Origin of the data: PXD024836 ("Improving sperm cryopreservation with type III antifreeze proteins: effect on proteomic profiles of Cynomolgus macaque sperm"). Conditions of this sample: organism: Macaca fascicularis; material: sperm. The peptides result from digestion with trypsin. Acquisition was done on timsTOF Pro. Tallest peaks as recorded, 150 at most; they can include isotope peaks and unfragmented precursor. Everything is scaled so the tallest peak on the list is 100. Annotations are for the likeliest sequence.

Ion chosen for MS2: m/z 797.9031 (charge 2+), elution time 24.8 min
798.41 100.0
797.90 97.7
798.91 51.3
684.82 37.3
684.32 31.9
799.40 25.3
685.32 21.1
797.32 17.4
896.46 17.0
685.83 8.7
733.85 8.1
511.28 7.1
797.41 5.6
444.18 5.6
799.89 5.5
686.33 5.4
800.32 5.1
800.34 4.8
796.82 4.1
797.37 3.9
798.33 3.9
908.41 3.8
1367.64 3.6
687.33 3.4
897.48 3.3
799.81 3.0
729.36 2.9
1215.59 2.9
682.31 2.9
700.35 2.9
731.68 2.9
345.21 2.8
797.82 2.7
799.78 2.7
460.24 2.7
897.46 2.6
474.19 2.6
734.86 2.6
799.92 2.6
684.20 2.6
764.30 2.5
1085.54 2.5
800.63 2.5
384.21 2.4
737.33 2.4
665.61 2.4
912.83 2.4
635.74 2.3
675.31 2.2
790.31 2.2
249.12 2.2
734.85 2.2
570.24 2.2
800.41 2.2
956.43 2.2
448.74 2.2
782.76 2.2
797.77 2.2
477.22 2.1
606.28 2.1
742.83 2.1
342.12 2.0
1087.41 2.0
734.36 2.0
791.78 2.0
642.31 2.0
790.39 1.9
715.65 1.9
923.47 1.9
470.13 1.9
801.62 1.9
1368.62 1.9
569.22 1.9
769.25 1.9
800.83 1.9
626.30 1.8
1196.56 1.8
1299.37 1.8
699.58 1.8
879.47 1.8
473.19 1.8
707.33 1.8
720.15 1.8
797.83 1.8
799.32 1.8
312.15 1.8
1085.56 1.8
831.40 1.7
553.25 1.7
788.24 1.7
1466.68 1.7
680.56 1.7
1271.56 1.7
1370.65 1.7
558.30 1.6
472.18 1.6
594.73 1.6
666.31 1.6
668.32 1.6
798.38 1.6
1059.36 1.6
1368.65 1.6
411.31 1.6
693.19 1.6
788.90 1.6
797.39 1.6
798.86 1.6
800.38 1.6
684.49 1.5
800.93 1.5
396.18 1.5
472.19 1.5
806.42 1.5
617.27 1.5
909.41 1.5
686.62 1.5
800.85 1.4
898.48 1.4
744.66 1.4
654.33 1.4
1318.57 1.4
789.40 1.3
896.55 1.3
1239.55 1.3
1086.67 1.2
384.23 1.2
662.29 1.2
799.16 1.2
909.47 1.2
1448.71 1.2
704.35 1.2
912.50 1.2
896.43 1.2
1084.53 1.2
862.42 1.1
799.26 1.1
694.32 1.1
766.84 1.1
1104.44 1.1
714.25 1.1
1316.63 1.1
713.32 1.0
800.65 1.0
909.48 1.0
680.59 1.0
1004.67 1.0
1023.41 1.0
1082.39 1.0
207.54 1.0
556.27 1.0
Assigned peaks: 345.21 is y3 +PTK | 460.24 is y4 +D | 896.46 is y8 | 448.74 is y8^2 | 1084.53 is y10 +GM | 1367.64 is y13 +PGE | 684.32 is y13^2 | 511.28 is b5 | 909.48 is b9 | 1448.71 is b14 | 668.32 is y6-18 | 675.31 is y13-18^2 | 788.90 is parent-18^2 | 797.90 is parent^2 | 472.18 is internal PGEGM | 684.82 is y13^2 isotope | 685.32 is y13^2 2nd isotope | 685.83 is y13^2 3rd isotope | 789.40 is parent-18^2 isotope | 798.41 is parent^2 isotope | 798.91 is parent^2 2nd isotope | 897.46 is y8 isotope | 1368.65 is y13 isotope
Ranking:
  KVPGEGMPLPEDPTK (0.90)
Modifications: none; Formula: C70H115N17O23S; Monoisotopic mass: 1593.8072 Da; Cleavages seen: 7 of 14; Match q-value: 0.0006; Neutral mass: 1593.792 Da; Order not shown by the fragments: K1-V2, P3-E5, G6-M7, P8-L9, P10-E11, P13-T14